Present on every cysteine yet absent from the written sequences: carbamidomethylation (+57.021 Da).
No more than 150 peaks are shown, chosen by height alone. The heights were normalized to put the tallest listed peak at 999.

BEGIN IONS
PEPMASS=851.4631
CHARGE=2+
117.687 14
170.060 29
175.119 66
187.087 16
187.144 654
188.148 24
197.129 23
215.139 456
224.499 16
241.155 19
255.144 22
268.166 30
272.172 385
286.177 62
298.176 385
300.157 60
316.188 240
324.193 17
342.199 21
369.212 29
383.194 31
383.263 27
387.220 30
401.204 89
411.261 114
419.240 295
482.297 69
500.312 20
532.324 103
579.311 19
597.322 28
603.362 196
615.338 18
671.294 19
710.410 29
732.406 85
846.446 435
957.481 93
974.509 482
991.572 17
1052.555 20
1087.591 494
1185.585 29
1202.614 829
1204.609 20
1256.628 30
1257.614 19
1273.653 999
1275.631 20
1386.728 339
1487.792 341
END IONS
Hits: {"TLTLADLQNEALFPR": "99%"}
Precursor mass error: +1.1 ppm | Explained intensity: 95% | Bonds covered: 13 of 14 | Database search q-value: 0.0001
Fragment ions:
| m/z | ion |
|---|---|
| 175.12 | y1+ |
| 187.14 | a2+ |
| 188.15 | a2+ M+1 |
| 197.13 | b2-H2O+ |
| 215.14 | b2+ |
| 255.14 | y2-NH3+ |
| 268.17 | internal-TLA-H2O |
| 272.17 | y2+ |
| 286.18 | internal-TLA |
| 298.18 | b3-H2O+ |
| 300.16 | internal-LAD |
| 316.19 | b3+ |
| 401.20 | internal-TLAD |
| 411.26 | b4-H2O+ |
| 419.24 | y3+ |
| 482.30 | b5-H2O+ |
| 500.31 | b5+ |
| 532.32 | y4+ |
| 597.32 | b6-H2O+ |
| 603.36 | y5+ |
| 615.34 | b6+ |
| 710.41 | b7-H2O+ |
| 732.41 | y6+ |
| 846.45 | y7+ |
| 957.48 | y8-NH3+ |
| 974.51 | y8+ |
| 1087.59 | y9+ |
| 1185.59 | y10-NH3+ |
| 1202.61 | y10+ |
| 1256.63 | y11-NH3+ |
| 1273.65 | y11+ |
| 1386.73 | y12+ |
| 1487.79 | y13+ |

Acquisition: The sample material stems from Verticillium dahliae JR2. Sample details: strain: JR2; material: mycelium; medium: potato dextrose medium; time: 72 h growth; extract: GFP-Trap affinity pull-down. The protease used was trypsin. Acquisition was done on Q Exactive HF. Charge deconvolution was applied to those fragments whose charge was readable.